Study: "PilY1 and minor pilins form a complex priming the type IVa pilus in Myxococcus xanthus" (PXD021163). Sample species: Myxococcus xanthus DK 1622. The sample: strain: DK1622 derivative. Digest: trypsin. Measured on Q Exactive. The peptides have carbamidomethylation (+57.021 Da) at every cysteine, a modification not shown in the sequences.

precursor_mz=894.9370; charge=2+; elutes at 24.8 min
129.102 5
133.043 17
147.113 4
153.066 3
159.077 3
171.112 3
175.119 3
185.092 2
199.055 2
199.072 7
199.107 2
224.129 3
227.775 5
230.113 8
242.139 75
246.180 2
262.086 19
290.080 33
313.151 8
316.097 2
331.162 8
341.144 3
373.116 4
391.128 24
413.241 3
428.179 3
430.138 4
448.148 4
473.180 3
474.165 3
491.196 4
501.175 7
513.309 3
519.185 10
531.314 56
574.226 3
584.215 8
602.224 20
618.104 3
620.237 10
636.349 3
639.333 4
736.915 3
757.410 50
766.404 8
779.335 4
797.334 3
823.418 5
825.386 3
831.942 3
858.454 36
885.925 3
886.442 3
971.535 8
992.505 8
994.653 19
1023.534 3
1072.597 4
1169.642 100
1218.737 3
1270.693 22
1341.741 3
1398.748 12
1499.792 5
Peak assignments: 129.102 y1-18, 133.043 a1, 147.113 y1, 159.077 int(TG), 171.112 int(TP-28), 185.092 int(PS), 199.107 int(TP), 230.113 int(TGA), 246.180 y2, 262.086 a2, 290.080 b2, 331.162 int(TGAT), 373.116 b3-18, 391.128 b3, 413.241 int(TPTI), 430.138 b4-18, 448.148 b4, 491.196 a5, 501.175 b5-18, 513.309 y5-18, 519.185 b5, 531.314 y5, 602.224 b6-18, 620.237 b6, 639.333 int(PTITPE), 757.410 y7, 858.454 y8, 885.925 prec-18^2+, 971.535 y9, 1072.597 y10, 1169.642 y11, 1270.693 y12, 1341.741 y13, 1398.748 y14, 1499.792 y15
Putative peptide: CETGATPTITPEPSTVK
Posterior probability: 0.99
PTMs: only the fixed ones; Elemental formula: C75H125N19O29S; Backbone bonds with an ion: 12 of 16; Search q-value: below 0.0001; Protein: Uncharacterized protein (MXAN_7212, Q1CW98); Residues: 115-131; Precursor neutral mass: 1787.859 Da; Stretches of unproven order: C1-E2, P11-E12, P13-T15